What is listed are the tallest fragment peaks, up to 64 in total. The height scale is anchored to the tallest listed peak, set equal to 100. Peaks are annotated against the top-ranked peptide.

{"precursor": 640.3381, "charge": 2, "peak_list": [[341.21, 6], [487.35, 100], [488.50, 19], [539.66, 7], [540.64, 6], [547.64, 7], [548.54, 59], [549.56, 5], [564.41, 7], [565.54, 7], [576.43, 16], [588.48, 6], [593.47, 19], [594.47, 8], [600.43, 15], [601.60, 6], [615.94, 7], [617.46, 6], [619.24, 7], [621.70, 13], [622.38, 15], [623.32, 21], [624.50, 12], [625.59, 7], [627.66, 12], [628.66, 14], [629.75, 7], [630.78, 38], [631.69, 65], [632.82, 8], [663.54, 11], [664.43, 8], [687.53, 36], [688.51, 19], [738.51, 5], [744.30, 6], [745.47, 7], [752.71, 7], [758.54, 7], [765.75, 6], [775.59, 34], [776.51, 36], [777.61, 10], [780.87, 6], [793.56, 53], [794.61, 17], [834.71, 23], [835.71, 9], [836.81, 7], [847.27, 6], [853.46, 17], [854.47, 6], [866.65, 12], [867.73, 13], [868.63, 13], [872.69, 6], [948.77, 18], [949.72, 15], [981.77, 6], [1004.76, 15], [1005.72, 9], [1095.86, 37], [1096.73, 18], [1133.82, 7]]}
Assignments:
| m/z | ion |
|---|---|
| 487.35 | y4 |
| 600.43 | y5 +L |
| 687.53 | y6 +S |
| 834.71 | y7 +F |
| 948.77 | y8 +N |
| 1095.86 | y9 +F |
| 548.54 | y9^2 |
| 593.47 | b5 |
| 793.56 | b7 +SL |
| 1133.82 | b10 +PDQ |
| 576.43 | b5-NH3 |
| 663.54 | b6-NH3 |
| 775.59 | b7-H2O |
| 776.51 | b7-NH3 |
| 872.69 | b8-H2O |
| 631.69 | precursor-H2O^2 |
| 488.50 | y4 13C |
| 594.47 | b5 13C |
| 601.60 | y5 13C |
| 688.51 | y6 13C |
| 777.61 | b7-NH3 13C |
| 794.61 | b7 13C |
| 835.71 | y7 13C |
| 1096.73 | y9 13C |
Suggested sequence: AIFNFSLPDQK
Conf.: near certain, 99%
Other possibilities: none close
Modifications: none | Molecular formula: C60H90N14O17 | Error: +0.6 ppm | Matched intensity: 62% | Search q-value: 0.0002 | Measured neutral mass: 1278.662 Da

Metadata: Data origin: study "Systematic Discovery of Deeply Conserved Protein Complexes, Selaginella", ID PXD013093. Organism of origin: Selaginella moellendorffii. Recorded for this sample: run type: fraction series; material: green tissue; extract: native protein extract, size exclusion chromatography; fraction: SEC fraction 03. The proteins had been digested by trypsin. The spectra were recorded on Orbitrap Fusion Lumos. Low-resolution MS/MS; allow 0.5 m/z on fragment masses.